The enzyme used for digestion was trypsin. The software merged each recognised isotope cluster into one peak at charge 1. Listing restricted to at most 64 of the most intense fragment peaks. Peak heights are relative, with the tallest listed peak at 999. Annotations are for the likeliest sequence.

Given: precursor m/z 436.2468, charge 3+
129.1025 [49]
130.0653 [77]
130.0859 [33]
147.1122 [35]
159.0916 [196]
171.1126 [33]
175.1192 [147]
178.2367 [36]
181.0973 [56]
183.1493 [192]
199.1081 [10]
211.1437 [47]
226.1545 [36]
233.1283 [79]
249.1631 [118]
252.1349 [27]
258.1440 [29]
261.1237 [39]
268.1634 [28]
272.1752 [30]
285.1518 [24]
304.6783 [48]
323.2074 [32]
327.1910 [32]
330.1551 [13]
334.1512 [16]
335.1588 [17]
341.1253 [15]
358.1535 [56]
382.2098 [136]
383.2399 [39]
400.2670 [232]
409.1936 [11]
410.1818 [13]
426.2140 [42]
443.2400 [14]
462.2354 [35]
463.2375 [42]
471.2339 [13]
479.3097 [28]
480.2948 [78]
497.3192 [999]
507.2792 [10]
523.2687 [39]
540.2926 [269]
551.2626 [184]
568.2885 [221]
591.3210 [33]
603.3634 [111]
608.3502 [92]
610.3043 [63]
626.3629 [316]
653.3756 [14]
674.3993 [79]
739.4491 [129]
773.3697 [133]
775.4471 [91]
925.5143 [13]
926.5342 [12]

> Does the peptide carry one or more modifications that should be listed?
The answer is no.

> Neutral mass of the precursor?
Evaluating 3 × (m/z − 1.00728) gives 1305.719 Da.

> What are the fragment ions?
y4: 497.3192
y5: 626.3629
a5: 540.2926
y3: 400.2670
b5: 568.2885
immonium W: 159.0916
a2: 183.1493
b5-NH3: 551.2626
y1: 175.1192
b4: 382.2098
y6: 739.4491
y4 2+: 249.1631
y5-H2O: 608.3502
y4-NH3: 480.2948
int. GNW: 358.1535
y5-H2O 2+: 304.6783
b2: 211.1437
y3-NH3: 383.2399
int. PK: 226.1545
int. IG: 171.1126
int. PPK: 323.2074
y4-H2O: 479.3097
b3: 268.1634
int. IGNW: 471.2339

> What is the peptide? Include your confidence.
PIGNWIEPPKR, almost certain